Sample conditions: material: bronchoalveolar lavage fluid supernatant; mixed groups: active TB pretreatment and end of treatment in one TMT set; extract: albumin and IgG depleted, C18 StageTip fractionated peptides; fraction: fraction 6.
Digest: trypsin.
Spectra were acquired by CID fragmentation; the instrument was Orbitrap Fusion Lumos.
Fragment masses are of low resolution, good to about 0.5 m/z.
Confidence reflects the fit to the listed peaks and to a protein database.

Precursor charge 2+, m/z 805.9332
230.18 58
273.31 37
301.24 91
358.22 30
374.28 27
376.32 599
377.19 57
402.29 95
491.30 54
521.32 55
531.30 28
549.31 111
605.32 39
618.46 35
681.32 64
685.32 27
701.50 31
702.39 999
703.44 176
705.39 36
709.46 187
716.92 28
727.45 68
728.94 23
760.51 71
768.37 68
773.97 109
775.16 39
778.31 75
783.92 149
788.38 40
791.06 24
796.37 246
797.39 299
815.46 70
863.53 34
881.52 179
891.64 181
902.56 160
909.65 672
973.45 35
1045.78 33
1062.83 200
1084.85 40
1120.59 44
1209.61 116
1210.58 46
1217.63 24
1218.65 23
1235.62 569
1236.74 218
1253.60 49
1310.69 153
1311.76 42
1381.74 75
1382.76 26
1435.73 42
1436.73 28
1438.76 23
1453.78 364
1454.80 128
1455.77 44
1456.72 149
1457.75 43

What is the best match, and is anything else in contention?
1) [+229.1629]-ATFC[+57.0215]SLPNDK[+229.1629]	very high

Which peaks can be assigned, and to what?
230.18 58 n/a
273.31 37 a1
301.24 91 b1
358.22 30 y1-H2O
374.28 27 a2
376.32 599 y1
377.19 57 y1 isotope
402.29 95 b2
491.30 54 y2
521.32 55 a3
531.30 28 b3-H2O
549.31 111 b3
605.32 39 n/a
618.46 35 n/a
681.32 64 a4
685.32 27 y4-NH3
701.50 31 n/a
702.39 999 y4
703.44 176 y4 isotope
705.39 36 n/a
709.46 187 b4
716.92 28 n/a
727.45 68 n/a
728.94 23 n/a
760.51 71 n/a
768.37 68 n/a
773.97 109 n/a
775.16 39 n/a
778.31 75 b5-H2O
783.92 149 n/a
788.38 40 n/a
791.06 24 n/a
796.37 246 b5
797.39 299 n/a
815.46 70 y5
863.53 34 n/a
881.52 179 a6
891.64 181 b6-H2O
902.56 160 y6
909.65 672 b6
973.45 35 n/a
1045.78 33 n/a
1062.83 200 n/a
1084.85 40 n/a
1120.59 44 b8
1209.61 116 y8
1210.58 46 y8 isotope
1217.63 24 b9-H2O
1218.65 23 n/a
1235.62 569 b9
1236.74 218 b9 isotope
1253.60 49 n/a
1310.69 153 y9
1311.76 42 y9 isotope
1381.74 75 n/a
1382.76 26 n/a
1435.73 42 n/a
1436.73 28 n/a
1438.76 23 n/a
1453.78 364 n/a
1454.80 128 n/a
1455.77 44 n/a
1456.72 149 n/a
1457.75 43 n/a